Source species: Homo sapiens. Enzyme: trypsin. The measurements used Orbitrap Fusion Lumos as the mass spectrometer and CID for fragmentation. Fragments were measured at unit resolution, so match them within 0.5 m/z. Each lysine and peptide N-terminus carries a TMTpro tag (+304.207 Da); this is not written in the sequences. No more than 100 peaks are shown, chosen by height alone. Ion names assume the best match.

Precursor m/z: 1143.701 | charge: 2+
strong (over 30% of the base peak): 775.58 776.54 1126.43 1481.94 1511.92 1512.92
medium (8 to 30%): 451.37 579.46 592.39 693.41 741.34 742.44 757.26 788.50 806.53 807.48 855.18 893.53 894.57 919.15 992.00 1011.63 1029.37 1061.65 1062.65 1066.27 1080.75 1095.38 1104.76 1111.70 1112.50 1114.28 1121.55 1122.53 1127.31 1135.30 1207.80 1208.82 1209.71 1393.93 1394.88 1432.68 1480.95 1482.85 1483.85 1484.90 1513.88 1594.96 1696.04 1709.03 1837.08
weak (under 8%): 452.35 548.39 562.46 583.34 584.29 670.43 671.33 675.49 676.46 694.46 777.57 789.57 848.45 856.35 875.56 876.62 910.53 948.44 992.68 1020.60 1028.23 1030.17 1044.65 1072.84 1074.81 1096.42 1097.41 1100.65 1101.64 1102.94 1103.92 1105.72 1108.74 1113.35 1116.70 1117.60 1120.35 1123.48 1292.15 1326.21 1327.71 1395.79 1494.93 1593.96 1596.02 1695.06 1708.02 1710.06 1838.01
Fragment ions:
y1+ 451.37
y1+ M+1 452.35
y2-NH3+ 562.46
y2+ 579.46
b3+ 592.39
b4-H2O+ 675.49
b4+ 693.41
b4+ M+1 694.46
y4+ 775.58
y4+ M+1 776.54
b5-H2O+ 788.50
b5-H2O+ M+1 789.57
b5+ 806.53
b5+ M+1 807.48
b6-H2O+ 875.56
b6+ 893.53
b7-H2O+ 1061.65
y5+ 1207.80
y5+ M+1 1208.82
y6+ 1393.93
y7+ 1480.95
b8-NH3+ 1494.93
b8+ 1511.92
y8+ 1593.96
y9+ 1695.06
b10+ 1708.02
Best hit: STVTLSWKPVQK, probability 0.99
Calculated monoisotopic mass: 2285.3929 Da | Cleavages seen: 8 of 11 | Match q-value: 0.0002 | Neutral mass: 2285.387 Da | Residues the ladder does not order: S1-V3, P9-V10